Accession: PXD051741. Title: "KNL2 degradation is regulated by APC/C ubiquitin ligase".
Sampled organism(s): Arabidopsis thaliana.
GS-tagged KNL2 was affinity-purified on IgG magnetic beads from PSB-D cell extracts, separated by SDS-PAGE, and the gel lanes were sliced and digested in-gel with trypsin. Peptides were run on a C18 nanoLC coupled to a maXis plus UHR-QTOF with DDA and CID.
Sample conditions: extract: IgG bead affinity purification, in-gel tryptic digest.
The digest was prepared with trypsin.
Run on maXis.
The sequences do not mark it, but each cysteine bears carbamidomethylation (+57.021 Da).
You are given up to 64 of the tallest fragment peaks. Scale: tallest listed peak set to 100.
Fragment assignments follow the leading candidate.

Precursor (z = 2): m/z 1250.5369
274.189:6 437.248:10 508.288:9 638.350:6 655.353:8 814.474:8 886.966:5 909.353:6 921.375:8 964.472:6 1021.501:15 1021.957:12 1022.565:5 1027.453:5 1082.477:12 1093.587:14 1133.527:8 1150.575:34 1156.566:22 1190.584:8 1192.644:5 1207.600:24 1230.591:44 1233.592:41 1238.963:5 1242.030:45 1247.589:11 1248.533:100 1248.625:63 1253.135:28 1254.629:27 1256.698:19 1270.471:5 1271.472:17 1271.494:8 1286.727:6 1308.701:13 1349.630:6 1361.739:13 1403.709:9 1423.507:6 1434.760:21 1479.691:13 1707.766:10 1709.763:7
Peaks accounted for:
274.189 y2+
437.248 y3+
508.288 y4+
655.353 y5+
1133.527 y10+
1230.591 y11+
1270.471 b12+
1242.030 parent-NH3++
Top hit: GTSYSESNNNTDPNSGGYFAYVR
ID confidence: strong
Chemical formula: C106H150N30O41; Calculated monoisotopic mass: 2499.0575 Da; Intensity explained: 18%; Cleavages seen: 6 of 22; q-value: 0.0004; Observed mass: 2499.059 Da